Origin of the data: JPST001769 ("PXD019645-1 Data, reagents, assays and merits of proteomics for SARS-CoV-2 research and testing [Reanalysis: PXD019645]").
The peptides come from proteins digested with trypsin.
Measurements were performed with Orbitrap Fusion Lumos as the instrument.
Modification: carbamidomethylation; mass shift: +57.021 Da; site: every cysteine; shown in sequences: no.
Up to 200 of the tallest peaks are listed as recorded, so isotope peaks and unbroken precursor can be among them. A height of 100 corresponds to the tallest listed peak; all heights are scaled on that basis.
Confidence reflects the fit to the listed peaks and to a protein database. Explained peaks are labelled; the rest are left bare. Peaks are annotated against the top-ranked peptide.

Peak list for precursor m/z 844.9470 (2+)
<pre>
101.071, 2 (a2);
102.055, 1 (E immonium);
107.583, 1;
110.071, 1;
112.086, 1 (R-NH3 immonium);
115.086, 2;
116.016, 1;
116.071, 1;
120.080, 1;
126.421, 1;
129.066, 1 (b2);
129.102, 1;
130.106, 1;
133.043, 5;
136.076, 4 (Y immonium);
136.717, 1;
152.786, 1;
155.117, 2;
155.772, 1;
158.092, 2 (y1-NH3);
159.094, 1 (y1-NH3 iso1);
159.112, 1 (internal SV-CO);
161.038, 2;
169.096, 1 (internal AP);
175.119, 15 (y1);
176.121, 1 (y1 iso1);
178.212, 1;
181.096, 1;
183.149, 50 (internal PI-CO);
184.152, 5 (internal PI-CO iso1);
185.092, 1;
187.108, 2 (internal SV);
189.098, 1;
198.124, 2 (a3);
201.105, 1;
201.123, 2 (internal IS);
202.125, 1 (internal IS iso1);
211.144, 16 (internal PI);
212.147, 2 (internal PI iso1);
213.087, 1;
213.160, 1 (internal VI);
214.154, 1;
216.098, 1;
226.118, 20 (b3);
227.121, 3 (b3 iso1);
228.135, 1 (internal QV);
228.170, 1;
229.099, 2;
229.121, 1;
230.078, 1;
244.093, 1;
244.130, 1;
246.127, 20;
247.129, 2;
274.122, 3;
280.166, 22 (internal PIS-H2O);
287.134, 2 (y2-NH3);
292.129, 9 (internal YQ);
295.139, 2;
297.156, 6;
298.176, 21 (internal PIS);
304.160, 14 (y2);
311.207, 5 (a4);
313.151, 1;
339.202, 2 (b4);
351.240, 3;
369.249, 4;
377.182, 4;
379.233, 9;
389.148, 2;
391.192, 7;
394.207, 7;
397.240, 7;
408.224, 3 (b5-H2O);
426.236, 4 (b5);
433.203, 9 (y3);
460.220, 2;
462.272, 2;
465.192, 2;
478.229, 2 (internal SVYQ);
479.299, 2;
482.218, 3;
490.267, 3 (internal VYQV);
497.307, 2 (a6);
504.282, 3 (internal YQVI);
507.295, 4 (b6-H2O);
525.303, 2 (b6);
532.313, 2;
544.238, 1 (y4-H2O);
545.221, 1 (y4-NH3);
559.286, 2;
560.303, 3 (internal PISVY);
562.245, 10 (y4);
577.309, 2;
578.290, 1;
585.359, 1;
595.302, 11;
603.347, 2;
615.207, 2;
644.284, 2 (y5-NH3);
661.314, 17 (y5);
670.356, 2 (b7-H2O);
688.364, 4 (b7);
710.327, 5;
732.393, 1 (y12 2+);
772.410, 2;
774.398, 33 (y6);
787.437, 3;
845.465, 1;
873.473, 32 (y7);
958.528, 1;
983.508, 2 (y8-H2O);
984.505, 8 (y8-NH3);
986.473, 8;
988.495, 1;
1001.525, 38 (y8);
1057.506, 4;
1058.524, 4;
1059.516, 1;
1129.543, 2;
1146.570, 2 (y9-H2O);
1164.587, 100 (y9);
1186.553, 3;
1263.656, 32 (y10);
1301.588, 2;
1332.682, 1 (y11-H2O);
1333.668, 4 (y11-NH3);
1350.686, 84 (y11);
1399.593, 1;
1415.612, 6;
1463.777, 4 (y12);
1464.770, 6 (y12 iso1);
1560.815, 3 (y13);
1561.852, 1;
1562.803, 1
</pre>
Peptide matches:
#1 GAPISVYQVIVEEER: 0.99
Chemical formula: C75H121N19O25
Calculated monoisotopic mass: 1687.8781 Da
Mass error: +0.8 ppm
Matched intensity: 77%